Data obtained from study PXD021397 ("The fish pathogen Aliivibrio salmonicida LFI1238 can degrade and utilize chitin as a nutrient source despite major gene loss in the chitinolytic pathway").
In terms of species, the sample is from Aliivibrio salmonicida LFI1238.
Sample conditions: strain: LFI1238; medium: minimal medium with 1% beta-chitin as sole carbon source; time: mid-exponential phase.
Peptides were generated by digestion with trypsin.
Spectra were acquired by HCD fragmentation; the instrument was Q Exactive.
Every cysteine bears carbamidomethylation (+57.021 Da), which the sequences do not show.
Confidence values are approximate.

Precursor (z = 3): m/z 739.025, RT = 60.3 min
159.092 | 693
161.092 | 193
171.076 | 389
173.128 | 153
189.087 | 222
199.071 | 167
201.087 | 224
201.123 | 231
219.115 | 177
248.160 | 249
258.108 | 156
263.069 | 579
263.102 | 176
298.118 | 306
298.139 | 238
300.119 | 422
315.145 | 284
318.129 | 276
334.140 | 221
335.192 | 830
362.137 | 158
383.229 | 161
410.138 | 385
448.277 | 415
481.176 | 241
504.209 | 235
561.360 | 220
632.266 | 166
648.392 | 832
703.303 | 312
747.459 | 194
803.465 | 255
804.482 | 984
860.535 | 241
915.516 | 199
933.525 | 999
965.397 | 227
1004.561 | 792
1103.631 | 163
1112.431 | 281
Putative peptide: TSEWQAFDM[+15.9949]VAEGVSLLSTK [firm]
Calculated mass: 2214.0515 Da
Matched intensity: 84%
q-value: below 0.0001
Observed mass: 2214.053 Da
Order not shown by the fragments: T1-S2, F7-D8, T19-K20
Matched peaks: y2+ +TK (248.160) | y3+ +S (335.192) | y4+ +L (448.277) | y5+ +L (561.360) | y6+ +S (648.392) | y7+ +V (747.459) | y8+ +G (804.482) | y9+ +E (933.525) | y10+ +A (1004.561) | y11+ +V (1103.631) | b2+ +TS (189.087) | b3+ +E (318.129) | b4+ +W (504.209) | b5+ +Q (632.266) | b6+ +A (703.303) | b8+ +FD (965.397) | b9+ +M[+15.9949] (1112.431) | y9-H2O+ (915.516) | b2-H2O+ (171.076) | b3-H2O+ (300.119) | a2+ (161.092) | internal SL-CO (173.128) | internal AE (201.087) | internal SL (201.123) | internal AEG (258.108) | internal DM[+15.9949] (263.069) | internal FD (263.102) | internal WQ (315.145) | internal AFD (334.140) | internal DM[+15.9949]V (362.137) | internal FDM[+15.9949] (410.138) | internal AFDM[+15.9949] (481.176)